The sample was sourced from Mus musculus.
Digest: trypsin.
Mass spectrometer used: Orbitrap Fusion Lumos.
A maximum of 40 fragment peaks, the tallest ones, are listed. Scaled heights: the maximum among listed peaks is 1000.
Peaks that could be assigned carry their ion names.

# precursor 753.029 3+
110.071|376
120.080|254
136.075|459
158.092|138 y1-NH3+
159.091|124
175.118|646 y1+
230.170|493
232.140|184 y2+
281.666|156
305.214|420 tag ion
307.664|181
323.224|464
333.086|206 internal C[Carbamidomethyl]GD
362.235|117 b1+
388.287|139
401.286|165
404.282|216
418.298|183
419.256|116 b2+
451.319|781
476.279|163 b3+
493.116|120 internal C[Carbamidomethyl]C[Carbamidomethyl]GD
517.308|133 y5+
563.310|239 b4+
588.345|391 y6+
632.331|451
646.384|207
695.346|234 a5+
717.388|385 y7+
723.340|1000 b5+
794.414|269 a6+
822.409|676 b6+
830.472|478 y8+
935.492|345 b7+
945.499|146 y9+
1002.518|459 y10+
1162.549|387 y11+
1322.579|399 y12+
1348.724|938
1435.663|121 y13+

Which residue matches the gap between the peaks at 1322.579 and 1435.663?
It works out to 113.084, which fits leucine or isoleucine (L/I) (residue mass 113.084).

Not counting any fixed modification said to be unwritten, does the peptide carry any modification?
Yes. On the peptide: a TMTpro tag on the N-terminus, carbamidomethylation on C5, carbamidomethylation on C8 and carbamidomethylation on C9.

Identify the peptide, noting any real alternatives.
1. [TMTpro]-GGGSC[Carbamidomethyl]VLC[Carbamidomethyl]C[Carbamidomethyl]GDLEATALGR (0.99)

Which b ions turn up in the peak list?
b1, b2, b3, b4, b5, b6 and b7.

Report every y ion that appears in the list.
y1, y2, y5, y6, y7, y8, y9, y10, y11, y12 and y13.

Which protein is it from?
E3 ubiquitin-protein ligase ZNF598 (Znf598, Q80YR4), residues 23 to 41.